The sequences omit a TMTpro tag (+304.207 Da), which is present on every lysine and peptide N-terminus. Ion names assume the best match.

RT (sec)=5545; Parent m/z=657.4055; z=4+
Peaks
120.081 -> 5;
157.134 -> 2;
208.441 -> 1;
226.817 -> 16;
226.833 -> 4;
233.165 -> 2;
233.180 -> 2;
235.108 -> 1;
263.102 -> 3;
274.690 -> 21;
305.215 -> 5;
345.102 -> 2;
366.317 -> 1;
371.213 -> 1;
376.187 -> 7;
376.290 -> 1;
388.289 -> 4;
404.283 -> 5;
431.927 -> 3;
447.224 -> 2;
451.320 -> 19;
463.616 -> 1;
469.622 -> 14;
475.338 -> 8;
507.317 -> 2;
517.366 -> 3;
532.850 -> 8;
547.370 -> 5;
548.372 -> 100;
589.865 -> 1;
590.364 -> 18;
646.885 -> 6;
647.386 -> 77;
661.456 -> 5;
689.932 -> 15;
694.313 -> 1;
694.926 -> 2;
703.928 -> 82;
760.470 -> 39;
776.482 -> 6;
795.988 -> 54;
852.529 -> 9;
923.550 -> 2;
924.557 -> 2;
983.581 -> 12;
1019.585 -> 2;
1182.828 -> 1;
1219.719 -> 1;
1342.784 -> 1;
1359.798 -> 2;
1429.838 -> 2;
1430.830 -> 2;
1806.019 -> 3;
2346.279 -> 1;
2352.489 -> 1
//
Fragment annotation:
mz,ion
451.320,y1 +K
548.372,y2 +P
274.690,y2²⁺
661.456,y3 +I
776.482,y4 +D
923.550,y5 +F
404.283,b1 +V
517.366,b2 +L
475.338,b3²⁺ +K
532.850,b4²⁺ +D
590.364,b5²⁺ +D
647.386,b6²⁺ +N
703.928,b7²⁺ +L
760.470,b8²⁺ +L
795.988,b9²⁺ +A
852.529,b10²⁺ +L
983.581,b12²⁺ +FD
694.926,b7-H2O²⁺
376.290,a1
235.108,internal-FD-CO
263.102,internal-FD
345.102,internal-DDN
376.187,internal-LFD
447.224,internal-ALFD
120.081,immonium F
305.215,cleaved tag
924.557,y5 13C
Proposed peptides:
- VLKDDNLLALFDIPK [near certain, 99%]
Monoisotopic mass: 2625.5927 Da
Mass error: +0.1 ppm
Observed mass: 2625.593 Da
Residues the ladder does not order: none

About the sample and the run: Digestion protease: trypsin. MS instrument: Orbitrap Fusion Lumos.